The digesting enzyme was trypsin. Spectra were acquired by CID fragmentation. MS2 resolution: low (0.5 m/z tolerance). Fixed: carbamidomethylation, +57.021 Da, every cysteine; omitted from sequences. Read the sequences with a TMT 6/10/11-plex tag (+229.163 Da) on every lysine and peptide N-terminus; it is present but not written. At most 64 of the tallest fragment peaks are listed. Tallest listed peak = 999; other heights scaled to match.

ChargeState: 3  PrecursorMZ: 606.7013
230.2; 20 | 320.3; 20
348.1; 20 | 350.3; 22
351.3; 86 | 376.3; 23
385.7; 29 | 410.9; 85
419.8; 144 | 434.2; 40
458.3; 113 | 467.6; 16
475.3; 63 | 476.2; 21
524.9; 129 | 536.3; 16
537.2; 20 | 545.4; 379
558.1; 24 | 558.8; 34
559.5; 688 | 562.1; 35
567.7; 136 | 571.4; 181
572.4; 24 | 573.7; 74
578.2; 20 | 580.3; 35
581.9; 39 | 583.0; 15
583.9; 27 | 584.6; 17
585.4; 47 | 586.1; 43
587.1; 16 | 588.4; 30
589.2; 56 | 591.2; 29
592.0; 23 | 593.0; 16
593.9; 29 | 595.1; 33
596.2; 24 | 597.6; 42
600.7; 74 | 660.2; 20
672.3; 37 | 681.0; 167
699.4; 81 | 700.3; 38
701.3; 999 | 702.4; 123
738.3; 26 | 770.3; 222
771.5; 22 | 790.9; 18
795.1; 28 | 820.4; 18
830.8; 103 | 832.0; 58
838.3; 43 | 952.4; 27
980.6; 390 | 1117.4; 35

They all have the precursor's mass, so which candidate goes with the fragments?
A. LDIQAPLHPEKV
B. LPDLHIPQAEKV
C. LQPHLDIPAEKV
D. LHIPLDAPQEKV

A: LDIQAPLHPEKV.

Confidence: 99%
Explained peaks:
y4++ 351.3
y5++ 419.8
b6++ 434.2
b2 or y2-NH3 458.3
y2 475.3
y7++ 524.9
b8++ 559.5
b11+++ 567.7
b3 571.4
b3 isotope 572.4
y10++ 681.0
b4 699.4
b4 isotope 700.3
y4 701.3
y4 isotope 702.4
y11++ 738.3
b5 770.3
b5 isotope 771.5
y5 838.3
b7 980.6